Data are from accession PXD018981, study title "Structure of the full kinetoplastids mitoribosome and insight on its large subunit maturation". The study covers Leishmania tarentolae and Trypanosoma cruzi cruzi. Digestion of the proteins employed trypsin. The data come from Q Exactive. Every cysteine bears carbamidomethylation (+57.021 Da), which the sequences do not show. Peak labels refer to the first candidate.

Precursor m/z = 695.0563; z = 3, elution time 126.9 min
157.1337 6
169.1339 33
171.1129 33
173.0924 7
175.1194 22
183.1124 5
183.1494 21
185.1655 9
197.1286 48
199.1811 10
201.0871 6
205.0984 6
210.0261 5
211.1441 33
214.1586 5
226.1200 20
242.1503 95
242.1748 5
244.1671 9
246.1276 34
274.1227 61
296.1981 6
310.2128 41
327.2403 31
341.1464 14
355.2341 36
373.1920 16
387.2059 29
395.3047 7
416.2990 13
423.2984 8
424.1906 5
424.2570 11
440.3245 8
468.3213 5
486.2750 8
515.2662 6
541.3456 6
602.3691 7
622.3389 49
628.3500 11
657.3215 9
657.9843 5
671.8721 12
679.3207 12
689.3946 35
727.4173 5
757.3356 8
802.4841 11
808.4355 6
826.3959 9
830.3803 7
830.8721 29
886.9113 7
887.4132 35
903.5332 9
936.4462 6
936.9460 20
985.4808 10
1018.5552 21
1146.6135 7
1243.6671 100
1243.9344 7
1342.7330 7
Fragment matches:
- 175.1194: y1 +R
- 416.2990: y3 +KL
- 602.3691: y5 +AD
- 689.3946: y6 +S
- 802.4841: y7 +I
- 903.5332: y8 +T
- 1018.5552: y9 +D
- 1146.6135: y10 +Q
- 1243.6671: y11 +P
- 622.3389: y11(2+)
- 1342.7330: y12 +V
- 671.8721: y12(2+)
- 808.4355: y14(2+) +CI
- 171.1129: b2 +IG
- 242.1503: b3 +A
- 355.2341: b4 +L
- 468.3213: b5 +L
- 628.3500: b6 +C
- 214.1586: a3
- 327.2403: a4
- 440.3245: a5
- 169.1339: internal VP-28
- 197.1286: internal VP
- 226.1200: internal PQ
- 246.1276: internal LC-28
- 274.1227: internal LC
- 310.2128: internal IVP
- 341.1464: internal PQD
- 373.1920: internal CIV
- 387.2059: internal LLC
- 486.2750: internal LCIV
Assignment: IGALLCIVPQDTISADKLR [confident, 99%]
PTMs: only the fixed ones
Molecular formula: C91H159N25O28S
Calculated monoisotopic mass: 2082.1507 Da
Mass error: -1.7 ppm
Explained intensity: 71%
Protein's organism: Leishmania tarentolae
Measured neutral mass: 2082.147 Da
Stretches of unproven order: I1-G2, A15-D16, K17-L18